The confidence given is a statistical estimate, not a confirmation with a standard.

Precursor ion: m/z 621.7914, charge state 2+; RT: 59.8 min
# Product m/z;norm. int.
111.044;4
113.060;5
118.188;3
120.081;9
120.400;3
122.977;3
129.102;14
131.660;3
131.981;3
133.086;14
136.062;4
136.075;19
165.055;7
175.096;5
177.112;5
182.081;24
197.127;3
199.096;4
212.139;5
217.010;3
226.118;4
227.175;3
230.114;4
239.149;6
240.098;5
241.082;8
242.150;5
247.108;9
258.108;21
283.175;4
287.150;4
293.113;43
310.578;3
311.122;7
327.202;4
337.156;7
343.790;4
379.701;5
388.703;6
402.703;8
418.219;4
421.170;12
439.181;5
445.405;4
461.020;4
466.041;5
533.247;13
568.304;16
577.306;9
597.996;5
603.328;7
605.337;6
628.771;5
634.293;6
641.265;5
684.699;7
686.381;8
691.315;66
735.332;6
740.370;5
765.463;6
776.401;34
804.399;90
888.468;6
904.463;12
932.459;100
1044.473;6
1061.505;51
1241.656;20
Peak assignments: 182.081 (y(1)) | 311.122 (y(2)) | 439.181 (y(3)) | 418.219 (b(3)) | 533.247 (b(4)) | 634.293 (b(5)) | 691.315 (b(6)) | 804.399 (b(7)) | 402.703 (b(7)++) | 932.459 (b(8)) | 1061.505 (b(9)) | 293.113 (y(2)-H2O) | 421.170 (y(3)-H2O) | 337.156 (b(6)-H2O++) | 1044.473 (b(9)-NH3) | 776.401 (a(7)) | 904.463 (a(8)) | 230.114 (int. QE-CO) | 240.098 (int. QE-H2O) | 242.150 (int. LQ) | 258.108 (int. QE) | 120.081 (Imm-F) | 136.075 (Imm-Y)
Top hit: RNFDTGLQEY
Probability correct: 0.99
Modifications: none | Calculated mass: 1241.5677 Da | Error: +0.5 ppm | Matched intensity: 67% | From protein: Occludin (OCLN, Q16625) | Neutral mass: 1241.568 Da | Residues the ladder does not order: R1-F3

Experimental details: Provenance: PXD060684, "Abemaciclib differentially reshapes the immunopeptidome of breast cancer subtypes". The sample comes from Homo sapiens. The sample: strain: CAMA-1; material: cell line; health: breast adenocarcinoma (HR+); treatment: abemaciclib. These peptides were analyzed without prior protease digestion. The peptides were measured on LTQ FT.